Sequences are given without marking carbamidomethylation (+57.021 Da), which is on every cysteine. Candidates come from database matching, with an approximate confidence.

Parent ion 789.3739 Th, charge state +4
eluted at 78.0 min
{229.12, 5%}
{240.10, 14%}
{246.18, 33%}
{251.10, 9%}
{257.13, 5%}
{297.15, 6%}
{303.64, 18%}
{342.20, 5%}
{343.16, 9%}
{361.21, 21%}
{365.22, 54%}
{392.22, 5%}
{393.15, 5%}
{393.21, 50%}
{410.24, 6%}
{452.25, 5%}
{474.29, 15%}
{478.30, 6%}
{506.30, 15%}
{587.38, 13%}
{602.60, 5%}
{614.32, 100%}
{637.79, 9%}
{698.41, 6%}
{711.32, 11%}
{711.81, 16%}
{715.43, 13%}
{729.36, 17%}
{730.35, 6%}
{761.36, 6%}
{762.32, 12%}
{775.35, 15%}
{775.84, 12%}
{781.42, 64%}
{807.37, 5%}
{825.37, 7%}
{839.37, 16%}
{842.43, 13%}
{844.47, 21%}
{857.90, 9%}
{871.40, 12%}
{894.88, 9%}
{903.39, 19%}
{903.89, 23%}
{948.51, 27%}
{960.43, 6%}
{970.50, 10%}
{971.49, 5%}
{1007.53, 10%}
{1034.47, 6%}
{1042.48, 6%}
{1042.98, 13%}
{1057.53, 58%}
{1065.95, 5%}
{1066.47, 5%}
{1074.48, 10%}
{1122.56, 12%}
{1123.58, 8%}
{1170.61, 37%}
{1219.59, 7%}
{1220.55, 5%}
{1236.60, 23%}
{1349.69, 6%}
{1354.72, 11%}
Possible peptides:
1) EREM(+15.99)AEIRDQM(+15.99)QQQLNDYEQLLDVK (confidence 99%)
Formula: C130H212N38O49S2 | Calculated monoisotopic mass: 3153.4707 Da | Precursor mass error: -1.3 ppm | Explained intensity: 34% | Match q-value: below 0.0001 | Protein match: Lamin-B1 (LMNB1, P20700) | Organism: Homo sapiens | Observed mass: 3153.466 Da
Annotated peaks: y2 at 246.18 | int LLD at 342.20 | int LND at 343.16 | y3 at 361.21 | y4 at 474.29 | y5 at 587.38 | b14^3+ at 602.60 | b10^2+ at 637.79 | y6-17 at 698.41 | b11^2+ at 711.32 | b11^2+ isotope at 711.81 | y6 at 715.43 | b6 at 762.32 | b12^2+ at 775.35 | b13^2+ at 839.37 | y7 at 844.47 | b14-17^2+ at 894.88 | b14^2+ at 903.39 | b14^2+ isotope at 903.89 | y8 at 1007.53 | b17-17^2+ at 1065.95 | b17^2+ at 1074.48 | y9 at 1122.56 | y10-17 at 1219.59 | y10 at 1236.60 | y11 at 1349.69

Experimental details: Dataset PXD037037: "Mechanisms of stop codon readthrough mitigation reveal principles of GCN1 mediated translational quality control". The study's record names Caenorhabditis elegans and Homo sapiens. Proteolytic enzyme: trypsin. Instrument and fragmentation method: Q Exactive HF, HCD.